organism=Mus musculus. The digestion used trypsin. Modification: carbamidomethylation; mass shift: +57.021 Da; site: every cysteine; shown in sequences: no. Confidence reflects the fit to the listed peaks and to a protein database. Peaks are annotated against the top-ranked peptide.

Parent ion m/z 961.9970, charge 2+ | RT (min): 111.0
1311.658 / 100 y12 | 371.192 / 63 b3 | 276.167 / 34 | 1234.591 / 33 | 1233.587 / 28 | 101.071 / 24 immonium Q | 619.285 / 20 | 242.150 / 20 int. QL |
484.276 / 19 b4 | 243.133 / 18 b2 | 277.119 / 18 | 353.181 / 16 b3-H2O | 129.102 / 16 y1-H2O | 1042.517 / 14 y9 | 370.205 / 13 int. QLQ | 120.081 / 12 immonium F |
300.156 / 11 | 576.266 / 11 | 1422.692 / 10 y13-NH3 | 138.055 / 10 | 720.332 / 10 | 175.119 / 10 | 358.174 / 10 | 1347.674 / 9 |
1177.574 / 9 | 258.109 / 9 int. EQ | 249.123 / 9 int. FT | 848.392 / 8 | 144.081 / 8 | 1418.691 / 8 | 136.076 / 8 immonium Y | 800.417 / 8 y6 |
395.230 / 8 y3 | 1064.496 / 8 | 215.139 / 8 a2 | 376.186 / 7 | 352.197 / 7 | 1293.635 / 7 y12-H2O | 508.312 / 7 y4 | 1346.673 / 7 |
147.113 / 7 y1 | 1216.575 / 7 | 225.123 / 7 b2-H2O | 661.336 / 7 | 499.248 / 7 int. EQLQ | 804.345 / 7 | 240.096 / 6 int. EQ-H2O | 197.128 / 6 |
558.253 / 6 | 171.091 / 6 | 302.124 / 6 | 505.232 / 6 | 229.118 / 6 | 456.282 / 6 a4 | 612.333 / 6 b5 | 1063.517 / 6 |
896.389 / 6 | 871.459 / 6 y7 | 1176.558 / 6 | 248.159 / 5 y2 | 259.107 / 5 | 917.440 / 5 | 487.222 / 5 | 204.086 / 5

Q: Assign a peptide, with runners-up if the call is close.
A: LEQLQPTAGNAYELFTK, firm, 99%

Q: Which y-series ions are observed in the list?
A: y1, y2, y3, y4, y6, y7, y9 and y12.

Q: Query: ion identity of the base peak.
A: What appears at m/z 1311.658 is y12, namely the last 12 residues (PTAGNAYELFTK), charge 1+.

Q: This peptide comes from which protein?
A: Bcl-2 homologous antagonist/killer (Bak1, O08734), residues 95 to 111.

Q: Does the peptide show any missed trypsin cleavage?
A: It has none.